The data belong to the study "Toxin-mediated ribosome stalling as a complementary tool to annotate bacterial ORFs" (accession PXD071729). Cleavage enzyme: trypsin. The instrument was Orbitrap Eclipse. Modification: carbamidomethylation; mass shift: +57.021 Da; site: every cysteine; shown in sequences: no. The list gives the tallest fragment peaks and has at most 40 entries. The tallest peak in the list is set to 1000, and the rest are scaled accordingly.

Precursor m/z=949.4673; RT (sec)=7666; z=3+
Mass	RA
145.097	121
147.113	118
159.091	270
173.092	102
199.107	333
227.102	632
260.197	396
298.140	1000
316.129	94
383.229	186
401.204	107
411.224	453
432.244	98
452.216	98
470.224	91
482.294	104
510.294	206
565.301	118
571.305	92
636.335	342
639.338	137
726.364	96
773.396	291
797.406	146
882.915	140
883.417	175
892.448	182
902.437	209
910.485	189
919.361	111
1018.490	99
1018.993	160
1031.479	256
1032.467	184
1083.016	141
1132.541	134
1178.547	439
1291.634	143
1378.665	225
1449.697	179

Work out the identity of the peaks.
145.097 a2 | 147.113 y1 | 159.091 immonium W | 173.092 b2 | 199.107 internal TP | 227.102 internal PE | 260.197 y2 | 298.140 internal PEA | 316.129 internal WE | 401.204 internal ESAL | 411.224 internal PEAL | 432.244 y4 | 452.216 b5-H2O | 470.224 b5 | 510.294 internal PEALV | 565.301 b6-H2O | 636.335 y6 | 639.338 internal PEALVE | 773.396 y7 | 882.915 y15²⁺ | 883.417 y15²⁺ 13C | 902.437 y8 | 1018.490 y18²⁺ | 1018.993 y18²⁺ 13C | 1031.479 y9 | 1083.016 y19²⁺ | 1132.541 y20²⁺ | 1178.547 y10 | 1291.634 y11 | 1378.665 y12 | 1449.697 y13

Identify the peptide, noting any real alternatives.
ATPEALVESALWEASLFEEHGFGDIK
Estimated probability: 0.99

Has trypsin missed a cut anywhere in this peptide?
Zero.